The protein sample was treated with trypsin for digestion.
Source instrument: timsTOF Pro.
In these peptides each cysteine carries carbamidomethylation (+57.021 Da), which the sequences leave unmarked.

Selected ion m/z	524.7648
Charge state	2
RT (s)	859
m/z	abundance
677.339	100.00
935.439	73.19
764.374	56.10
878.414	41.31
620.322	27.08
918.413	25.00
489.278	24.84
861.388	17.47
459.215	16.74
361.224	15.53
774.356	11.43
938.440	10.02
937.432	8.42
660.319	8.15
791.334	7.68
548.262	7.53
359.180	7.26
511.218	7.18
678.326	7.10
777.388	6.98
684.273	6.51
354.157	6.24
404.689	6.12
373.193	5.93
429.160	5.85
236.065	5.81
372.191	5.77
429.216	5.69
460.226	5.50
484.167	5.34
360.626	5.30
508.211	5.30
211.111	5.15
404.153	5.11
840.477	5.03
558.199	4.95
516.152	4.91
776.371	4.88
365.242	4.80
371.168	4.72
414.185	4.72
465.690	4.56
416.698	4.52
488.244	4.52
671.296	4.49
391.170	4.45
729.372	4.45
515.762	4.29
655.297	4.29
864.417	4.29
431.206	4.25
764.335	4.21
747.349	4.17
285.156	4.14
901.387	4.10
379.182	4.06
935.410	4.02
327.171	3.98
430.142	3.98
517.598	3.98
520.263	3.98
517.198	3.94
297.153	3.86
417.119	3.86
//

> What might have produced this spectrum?
LGNSGMQVSR
Probability correct: 0.99
Other possibilities: none

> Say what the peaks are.
m/z 361.22: y3
m/z 489.28: y4
m/z 620.32: y5
m/z 677.34: y6
m/z 764.37: y7
m/z 878.41: y8
m/z 935.44: y9
m/z 285.16: b3
m/z 372.19: b4
m/z 429.22: b5
m/z 660.32: y6-NH3
m/z 747.35: y7-NH3
m/z 861.39: y8-NH3
m/z 431.21: y8-NH3++
m/z 918.41: y9-NH3
m/z 459.22: y9-H2O++
m/z 515.76: p-H2O++

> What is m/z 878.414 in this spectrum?
The annotation at m/z 878.414 is y8, which stands for the last 8 residues (NSGMQVSR), charge 1+.